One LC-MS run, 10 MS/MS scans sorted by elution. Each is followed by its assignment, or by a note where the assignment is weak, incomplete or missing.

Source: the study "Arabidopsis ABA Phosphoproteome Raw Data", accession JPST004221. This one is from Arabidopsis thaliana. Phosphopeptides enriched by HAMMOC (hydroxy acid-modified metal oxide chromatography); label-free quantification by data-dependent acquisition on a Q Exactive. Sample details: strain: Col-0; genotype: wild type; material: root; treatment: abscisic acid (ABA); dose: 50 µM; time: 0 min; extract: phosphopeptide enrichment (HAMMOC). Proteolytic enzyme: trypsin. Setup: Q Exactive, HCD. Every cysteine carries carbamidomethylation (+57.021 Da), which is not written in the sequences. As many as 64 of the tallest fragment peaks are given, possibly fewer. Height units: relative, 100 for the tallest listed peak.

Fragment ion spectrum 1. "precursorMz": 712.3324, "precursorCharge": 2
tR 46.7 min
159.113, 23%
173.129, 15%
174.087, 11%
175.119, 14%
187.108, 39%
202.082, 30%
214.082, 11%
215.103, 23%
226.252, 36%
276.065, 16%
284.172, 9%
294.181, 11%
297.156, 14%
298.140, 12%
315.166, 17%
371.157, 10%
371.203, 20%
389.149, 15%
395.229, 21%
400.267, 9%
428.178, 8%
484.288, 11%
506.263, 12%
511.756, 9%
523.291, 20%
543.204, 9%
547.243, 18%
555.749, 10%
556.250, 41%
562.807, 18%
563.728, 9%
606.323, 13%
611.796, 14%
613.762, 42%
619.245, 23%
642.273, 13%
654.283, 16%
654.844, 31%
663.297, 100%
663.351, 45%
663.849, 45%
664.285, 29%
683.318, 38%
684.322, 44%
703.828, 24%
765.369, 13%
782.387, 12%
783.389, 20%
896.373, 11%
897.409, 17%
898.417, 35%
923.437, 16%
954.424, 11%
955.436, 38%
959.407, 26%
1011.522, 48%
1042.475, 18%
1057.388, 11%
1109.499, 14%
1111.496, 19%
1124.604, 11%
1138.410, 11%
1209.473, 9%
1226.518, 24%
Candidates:
* NSLGSSNS[Phospho]LLSHK, probability 40%
* NSLGSS[Phospho]NSLLSHK, probability 40%
* NSLGS[Phospho]SNSLLSHK, probability 20%
The fragments leave the site open.
Neutral mass: 1422.650 Da
Peak identities, assuming the first: a2 (174.087), b2 (202.082), y2 (284.172), b3-H2O (297.156), b3-NH3 (298.140), b3 (315.166), y3 (371.203), y4 (484.288), y10-H3PO4^2 (506.263), y11-H3PO4^2 (562.807), y12-H3PO4^2 (606.323), y11^2 (611.796), y10-H3PO4 (1011.522), y10 (1109.499), y11-H3PO4 (1124.604)

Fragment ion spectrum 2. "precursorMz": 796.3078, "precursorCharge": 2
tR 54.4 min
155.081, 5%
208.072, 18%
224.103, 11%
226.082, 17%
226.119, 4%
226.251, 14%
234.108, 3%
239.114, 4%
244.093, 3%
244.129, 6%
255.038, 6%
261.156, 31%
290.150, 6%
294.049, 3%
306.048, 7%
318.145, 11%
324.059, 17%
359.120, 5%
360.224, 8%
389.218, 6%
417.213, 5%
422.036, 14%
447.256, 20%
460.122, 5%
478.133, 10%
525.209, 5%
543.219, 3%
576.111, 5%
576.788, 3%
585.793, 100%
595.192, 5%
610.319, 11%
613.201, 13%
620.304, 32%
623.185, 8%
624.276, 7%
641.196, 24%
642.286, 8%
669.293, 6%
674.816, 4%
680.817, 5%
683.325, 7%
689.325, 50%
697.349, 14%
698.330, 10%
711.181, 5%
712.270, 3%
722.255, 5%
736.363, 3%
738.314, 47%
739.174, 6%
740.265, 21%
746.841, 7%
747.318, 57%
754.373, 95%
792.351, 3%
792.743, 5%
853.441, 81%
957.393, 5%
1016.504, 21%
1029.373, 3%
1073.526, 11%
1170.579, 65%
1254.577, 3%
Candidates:
* S[Phospho]SS[Phospho]PGYVGSYSVNK, probability 70%
* SS[Phospho]S[Phospho]PGYVGSYSVNK, probability 30%
The fragments leave the site open.
Neutral mass: 1590.601 Da
Peak identities, assuming the first: int. PG (155.081), y2-NH3 (244.129), b2 (255.038), y2 (261.156), int. PGY (318.145), b3-H3PO4 (324.059), y3 (360.224), int. PGYV (417.213), b3 (422.036), y4 (447.256), b5-H3PO4 (478.133), b5 (576.111), y11-H2O^2 (576.788), y11^2 (585.793), y5 (610.319), y12-H3PO4^2 (620.304), b6-H3PO4 (641.196), y12^2 (669.293), y6 (697.349), a6 (711.181), y7-H2O (736.363), b6 (739.174), b7-H3PO4 (740.265), precursor-H3PO4^2 (747.318), y7 (754.373), y8 (853.441), y9 (1016.504), y10 (1073.526), y11 (1170.579)

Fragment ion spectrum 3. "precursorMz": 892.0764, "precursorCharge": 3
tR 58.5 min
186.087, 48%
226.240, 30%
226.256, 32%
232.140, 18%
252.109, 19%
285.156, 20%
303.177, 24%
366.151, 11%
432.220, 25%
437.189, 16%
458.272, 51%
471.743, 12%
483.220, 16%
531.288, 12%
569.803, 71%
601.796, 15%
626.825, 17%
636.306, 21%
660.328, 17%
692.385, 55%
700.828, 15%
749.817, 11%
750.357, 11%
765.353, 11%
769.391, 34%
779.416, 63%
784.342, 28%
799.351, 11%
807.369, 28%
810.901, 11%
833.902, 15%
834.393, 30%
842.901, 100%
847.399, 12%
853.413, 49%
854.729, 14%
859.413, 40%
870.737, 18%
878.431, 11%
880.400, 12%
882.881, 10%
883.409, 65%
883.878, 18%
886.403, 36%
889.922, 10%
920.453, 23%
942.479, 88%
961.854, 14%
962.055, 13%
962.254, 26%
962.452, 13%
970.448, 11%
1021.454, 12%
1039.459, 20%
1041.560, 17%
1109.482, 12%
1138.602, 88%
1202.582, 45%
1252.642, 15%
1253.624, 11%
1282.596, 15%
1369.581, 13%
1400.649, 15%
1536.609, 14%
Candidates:
* GGHNASM[Oxidation]IVSS[Phospho]PSTNPVYSPHPSVR, probability 95%
Formula: C110H173N34O40PS | Bonds covered: 13 of 24 | Neutral mass: 2673.207 Da
Peak identities: int. NA (186.087), b3 (252.109), b4 (366.151), b5 (437.189), y4 (458.272), y8^2 (471.743), y10^2 (569.803), y11^2 (626.825), y6 (692.385), y14^2 (769.391), y7 (779.416), b8 (784.342), precursor-H3PO4^3 (859.413), precursor-CH4SO^3 (870.737), b9 (883.409), precursor-NH3^3 (886.403), y8 (942.479), b10 (970.448), b11-H3PO4 (1039.459), y10 (1138.602), y11 (1252.642), b15 (1536.609)

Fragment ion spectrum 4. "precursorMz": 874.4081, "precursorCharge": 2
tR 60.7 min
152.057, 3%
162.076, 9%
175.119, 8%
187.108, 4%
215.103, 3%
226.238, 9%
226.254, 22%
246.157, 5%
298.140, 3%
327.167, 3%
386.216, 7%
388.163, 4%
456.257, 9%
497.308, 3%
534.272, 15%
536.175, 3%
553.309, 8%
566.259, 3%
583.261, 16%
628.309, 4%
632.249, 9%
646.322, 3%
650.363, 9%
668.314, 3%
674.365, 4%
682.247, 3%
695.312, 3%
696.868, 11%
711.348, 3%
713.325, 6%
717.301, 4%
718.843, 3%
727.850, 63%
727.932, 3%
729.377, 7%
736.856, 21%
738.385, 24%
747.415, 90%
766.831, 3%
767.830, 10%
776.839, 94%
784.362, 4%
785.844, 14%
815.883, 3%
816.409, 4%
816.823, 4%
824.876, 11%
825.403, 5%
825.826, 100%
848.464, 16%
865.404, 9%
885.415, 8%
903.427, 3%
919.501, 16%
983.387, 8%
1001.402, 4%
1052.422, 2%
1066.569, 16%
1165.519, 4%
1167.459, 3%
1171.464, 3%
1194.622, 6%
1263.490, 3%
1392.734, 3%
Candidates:
* SST[Phospho]PTQFATPPPPPSR, probability 90%
* S[Phospho]STPTQFATPPPPPSR, probability 5%
The fragments leave the site open.
Formula: C74H115N20O27P | Bonds covered: 10 of 15 | Neutral mass: 1746.802 Da
Peak identities, assuming the first: y1 (175.119), int. PTQ (327.167), y4 (456.257), b5-H2O (536.175), y5 (553.309), int. PTQFAT (646.322), y6 (650.363), b6 (682.247), y13^2 (696.868), y14-H3PO4^2 (738.385), y7 (747.415), y8 (848.464), precursor-H2O^2 (865.404), b9-H3PO4 (903.427), y9 (919.501), b9-H2O (983.387), b9 (1001.402), y10 (1066.569), y11 (1194.622), y13 (1392.734)

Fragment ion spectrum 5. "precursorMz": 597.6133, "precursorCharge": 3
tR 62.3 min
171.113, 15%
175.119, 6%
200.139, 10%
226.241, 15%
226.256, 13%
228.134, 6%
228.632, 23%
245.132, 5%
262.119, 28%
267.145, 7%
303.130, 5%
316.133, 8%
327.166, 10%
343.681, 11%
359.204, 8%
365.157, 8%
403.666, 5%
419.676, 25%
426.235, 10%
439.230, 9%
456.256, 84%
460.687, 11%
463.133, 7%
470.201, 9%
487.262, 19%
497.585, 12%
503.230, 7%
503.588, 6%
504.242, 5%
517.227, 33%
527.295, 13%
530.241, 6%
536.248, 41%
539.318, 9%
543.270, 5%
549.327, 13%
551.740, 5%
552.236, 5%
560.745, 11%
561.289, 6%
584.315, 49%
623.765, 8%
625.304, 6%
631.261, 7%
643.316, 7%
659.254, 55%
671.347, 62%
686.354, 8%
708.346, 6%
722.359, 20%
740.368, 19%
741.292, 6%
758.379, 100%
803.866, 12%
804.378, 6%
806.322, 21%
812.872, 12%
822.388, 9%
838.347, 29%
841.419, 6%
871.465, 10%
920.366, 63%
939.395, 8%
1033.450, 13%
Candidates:
* HGTS[Phospho]PVFNISSGAPPSR, probability 85%
* HGT[Phospho]SPVFNISSGAPPSR, probability 10%
The fragments leave the site open.
Formula: C74H116N23O27P | Bonds covered: 11 of 16 | Neutral mass: 1789.818 Da
Peak identities, assuming the first: y1 (175.119), int. NI-CO (200.139), int. NI (228.134), y4^2 (228.632), int. FN (262.119), int. SSGA (303.130), y3 (359.204), b4-H3PO4 (365.157), b7^2 (403.666), y4-NH3 (439.230), y4 (456.256), b8^2 (460.687), b4 (463.133), b9^2 (517.227), y5 (527.295), b10-H2O^2 (551.740), b10-NH3^2 (552.236), b10^2 (560.745), y6 (584.315), b12-H2O^2 (623.765), a6 (631.261), b6 (659.254), y7 (671.347), b7-H3PO4 (708.346), y8-H2O (740.368), y8 (758.379), b7 (806.322), b8-H3PO4 (822.388), y9 (871.465), b8 (920.366), b9 (1033.450)

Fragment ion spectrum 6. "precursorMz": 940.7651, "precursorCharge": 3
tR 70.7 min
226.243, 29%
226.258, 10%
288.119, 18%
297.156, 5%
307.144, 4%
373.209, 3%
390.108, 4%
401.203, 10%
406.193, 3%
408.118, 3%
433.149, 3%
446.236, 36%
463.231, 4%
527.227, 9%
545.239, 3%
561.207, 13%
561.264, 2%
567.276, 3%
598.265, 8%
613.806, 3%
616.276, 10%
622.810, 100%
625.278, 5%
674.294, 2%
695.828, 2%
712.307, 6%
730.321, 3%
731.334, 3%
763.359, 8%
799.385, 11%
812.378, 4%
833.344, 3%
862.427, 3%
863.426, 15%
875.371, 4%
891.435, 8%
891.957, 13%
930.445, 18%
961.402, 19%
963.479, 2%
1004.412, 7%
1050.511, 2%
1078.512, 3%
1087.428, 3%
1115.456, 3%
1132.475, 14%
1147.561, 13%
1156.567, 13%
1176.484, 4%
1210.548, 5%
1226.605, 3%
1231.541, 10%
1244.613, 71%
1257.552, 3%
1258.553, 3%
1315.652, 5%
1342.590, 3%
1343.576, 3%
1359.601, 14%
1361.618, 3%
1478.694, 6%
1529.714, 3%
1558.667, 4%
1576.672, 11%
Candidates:
* SAELPS[Phospho]PAQPAQM[Oxidation]TAPPSTVTTDPSSR, probability 99%
Formula: C114H187N32O47PS | Bonds covered: 15 of 26 | Neutral mass: 2819.273 Da
Peak identities: b3 (288.119), int. PAQ (297.156), a4 (373.209), b4 (401.203), int. PS[Phospho]PA (433.149), y4 (446.236), int. PAQM[Oxidation]T (545.239), int. PS[Phospho]PAQ (561.207), y5 (561.264), b6-H3PO4 (567.276), y12-H2O^2 (613.806), int. PAQM[Oxidation]TA (616.276), y12^2 (622.810), y7 (763.359), b8 (833.344), y8 (862.427), b9-H3PO4 (863.426), y18^2 (930.445), b9 (961.402), y9 (963.479), y10 (1050.511), y21^2 (1078.512), y11 (1147.561), y23^2 (1210.548), y12-H2O (1226.605), y12 (1244.613), b12 (1257.552), b12 M+1 (1258.553), y13 (1315.652), b15-H3PO4 (1478.694), b15-H2O (1558.667), b15 (1576.672)

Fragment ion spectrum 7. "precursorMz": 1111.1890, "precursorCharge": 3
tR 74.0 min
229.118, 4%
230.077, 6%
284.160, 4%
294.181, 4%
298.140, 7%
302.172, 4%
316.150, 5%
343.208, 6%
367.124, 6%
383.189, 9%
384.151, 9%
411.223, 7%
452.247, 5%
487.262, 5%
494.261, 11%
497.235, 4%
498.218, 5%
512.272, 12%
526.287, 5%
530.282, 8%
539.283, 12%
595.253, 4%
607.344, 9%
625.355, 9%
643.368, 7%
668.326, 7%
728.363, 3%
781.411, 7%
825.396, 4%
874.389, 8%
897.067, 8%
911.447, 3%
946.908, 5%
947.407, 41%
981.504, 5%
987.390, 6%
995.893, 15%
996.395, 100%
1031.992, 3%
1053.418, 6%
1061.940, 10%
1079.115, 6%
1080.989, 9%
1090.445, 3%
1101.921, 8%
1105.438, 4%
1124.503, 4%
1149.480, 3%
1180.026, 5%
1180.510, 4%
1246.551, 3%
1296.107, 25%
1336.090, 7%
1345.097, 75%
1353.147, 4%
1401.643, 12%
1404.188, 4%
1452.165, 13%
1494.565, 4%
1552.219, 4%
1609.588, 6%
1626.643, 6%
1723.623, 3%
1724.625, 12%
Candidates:
* EVSITLPTDQSPQTSPGSSSS[Phospho]PSPRPSGGSPAR, probability 30%
* EVSITLPTDQSPQTSPGSSSSPS[Phospho]PRPSGGSPAR, probability 30%
* EVSITLPTDQSPQTSPGSS[Phospho]SSPSPRPSGGSPAR, probability 10%
* EVSITLPTDQSPQTSPGSSS[Phospho]SPSPRPSGGSPAR, probability 10%
The fragments leave the site open.
Neutral mass: 3330.545 Da
Peak identities, assuming the first: b2 (229.118), int. SIT-H2O (284.160), b3-H2O (298.140), int. SIT (302.172), b3 (316.150), y3 (343.208), b4-H2O (411.223), y5 (487.262), b5-H2O (512.272), b5 (530.282), b6-H2O (625.355), b6 (643.368), y8 (728.363), y18-H3PO4^2 (825.396), y18^2 (874.389), y22-H3PO4^2 (1031.992), y22^2 (1080.989), y23^2 (1124.503), y24-NH3^2 (1180.026), y27-H3PO4^2 (1296.107), y27-H2O^2 (1336.090), y27^2 (1345.097), y28^2 (1401.643), y29^2 (1452.165), y31^2 (1552.219)

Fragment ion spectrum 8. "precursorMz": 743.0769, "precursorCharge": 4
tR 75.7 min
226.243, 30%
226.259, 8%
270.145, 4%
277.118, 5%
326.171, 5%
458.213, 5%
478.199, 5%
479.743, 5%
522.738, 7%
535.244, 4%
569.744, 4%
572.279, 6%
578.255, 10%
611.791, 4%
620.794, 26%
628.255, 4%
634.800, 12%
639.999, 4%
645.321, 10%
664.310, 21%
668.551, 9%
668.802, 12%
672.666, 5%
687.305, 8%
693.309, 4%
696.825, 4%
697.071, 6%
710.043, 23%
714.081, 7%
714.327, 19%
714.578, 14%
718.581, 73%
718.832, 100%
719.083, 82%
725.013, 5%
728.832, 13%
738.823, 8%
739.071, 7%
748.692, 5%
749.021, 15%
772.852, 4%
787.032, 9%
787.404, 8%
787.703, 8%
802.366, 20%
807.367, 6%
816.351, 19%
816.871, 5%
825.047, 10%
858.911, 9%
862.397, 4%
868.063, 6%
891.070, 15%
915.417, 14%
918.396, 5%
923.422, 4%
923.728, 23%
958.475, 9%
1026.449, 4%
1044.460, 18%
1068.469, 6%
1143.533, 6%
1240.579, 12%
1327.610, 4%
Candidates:
* S[Phospho]LSENDAGRNELFESPVEVEDHNSSK, probability 50%
* SLS[Phospho]ENDAGRNELFESPVEVEDHNSSK, probability 45%
The fragments leave the site open.
Neutral mass: 2968.278 Da
Peak identities, assuming the first: b3-H3PO4 (270.145), int. FE (277.118), int. PVE (326.171), y8^2 (458.213), y9^2 (522.738), y14^3 (535.244), y5 (572.279), b11-H3PO4^2 (578.255), y11-H2O^2 (611.791), y11^2 (620.794), b6-H3PO4 (628.255), b12-H3PO4^2 (634.800), y12^2 (664.310), y6 (687.305), precursor-H3PO4^4 (718.581), precursor-H3PO4^4 M+1 (718.832), precursor-H3PO4^4 M+2 (719.083), y19^3 (725.013), y13^2 (728.832), precursor-NH3^4 (738.823), precursor-NH3^4 M+1 (739.071), y20^3 (748.692), b14-H3PO4^2 (772.852), y21^3 (787.032), y14^2 (802.366), y7 (816.351), y22^3 (825.047), y15^2 (858.911), y23^3 (868.063), y8 (915.417), y16^2 (923.422), b10-H3PO4 (1026.449), y9 (1044.460), b19-H2O^2 (1068.469), y10 (1143.533), y11 (1240.579), y12 (1327.610)

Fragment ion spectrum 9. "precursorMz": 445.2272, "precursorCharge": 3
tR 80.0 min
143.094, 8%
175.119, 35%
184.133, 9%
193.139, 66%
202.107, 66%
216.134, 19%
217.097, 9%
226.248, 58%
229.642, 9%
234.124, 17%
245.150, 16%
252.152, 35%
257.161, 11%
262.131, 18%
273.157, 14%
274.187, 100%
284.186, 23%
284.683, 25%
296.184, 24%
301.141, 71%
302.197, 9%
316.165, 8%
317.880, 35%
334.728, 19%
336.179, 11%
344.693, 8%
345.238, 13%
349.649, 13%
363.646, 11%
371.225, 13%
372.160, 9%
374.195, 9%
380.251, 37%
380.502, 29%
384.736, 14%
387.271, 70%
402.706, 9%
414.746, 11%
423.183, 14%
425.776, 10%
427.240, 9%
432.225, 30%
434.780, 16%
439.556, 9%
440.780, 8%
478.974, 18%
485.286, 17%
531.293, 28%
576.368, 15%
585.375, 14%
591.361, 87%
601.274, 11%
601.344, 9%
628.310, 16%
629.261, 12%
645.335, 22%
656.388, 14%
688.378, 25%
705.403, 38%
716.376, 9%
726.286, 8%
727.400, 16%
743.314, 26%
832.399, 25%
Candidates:
* SKS[Phospho]FVNFGLVR, probability 90%
* S[Phospho]KSFVNFGLVR, probability 10%
The fragments leave the site open.
Formula: C58H93N16O18P | Bonds covered: 6 of 10 | Neutral mass: 1332.660 Da
Peak identities, assuming the first: y1 (175.119), b2 (216.134), y2-NH3 (257.161), y2 (274.187), y5^2 (296.184), y6-NH3^2 (344.693), b6-NH3^2 (363.646), b6^2 (372.160), y3 (387.271), b4-H3PO4 (432.225), precursor-NH3^3 (439.556), b5-H3PO4 (531.293), y5 (591.361), b6-H3PO4 (645.335), y6-NH3 (688.378), y6 (705.403), b6-NH3 (726.286), b6 (743.314)

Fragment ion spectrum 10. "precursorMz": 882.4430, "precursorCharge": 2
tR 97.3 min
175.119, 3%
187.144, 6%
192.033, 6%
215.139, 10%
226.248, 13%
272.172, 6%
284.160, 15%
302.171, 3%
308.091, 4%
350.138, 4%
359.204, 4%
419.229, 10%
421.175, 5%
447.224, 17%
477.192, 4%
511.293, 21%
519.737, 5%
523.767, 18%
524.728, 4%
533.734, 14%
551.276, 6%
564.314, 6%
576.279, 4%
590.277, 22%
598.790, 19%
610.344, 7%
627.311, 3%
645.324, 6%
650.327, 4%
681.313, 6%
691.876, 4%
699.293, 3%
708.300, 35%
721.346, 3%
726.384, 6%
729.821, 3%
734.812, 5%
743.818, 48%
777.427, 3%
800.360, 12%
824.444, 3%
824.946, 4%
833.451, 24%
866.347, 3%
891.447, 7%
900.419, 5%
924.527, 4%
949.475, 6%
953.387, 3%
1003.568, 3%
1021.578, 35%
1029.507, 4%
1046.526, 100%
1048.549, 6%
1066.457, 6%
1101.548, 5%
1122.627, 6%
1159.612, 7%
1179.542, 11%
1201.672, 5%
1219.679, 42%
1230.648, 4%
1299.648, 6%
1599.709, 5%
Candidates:
* TLS[Phospho]YPTPPLNLQSPR, probability 98%
Formula: C76H123N20O26P | Bonds covered: 9 of 14 | Neutral mass: 1762.871 Da
Peak identities: y1 (175.119), a2 (187.144), b2 (215.139), y2 (272.172), b3-H3PO4 (284.160), y3 (359.204), b4-H3PO4 (447.224), y9^2 (511.293), y11^2 (610.344), b6-H3PO4 (645.324), y12^2 (691.876), y13-H3PO4^2 (726.384), precursor-H3PO4^2 (833.451), y8 (924.527), y9-H2O (1003.568), y9 (1021.578), y10 (1122.627), y11-H2O (1201.672), y11 (1219.679)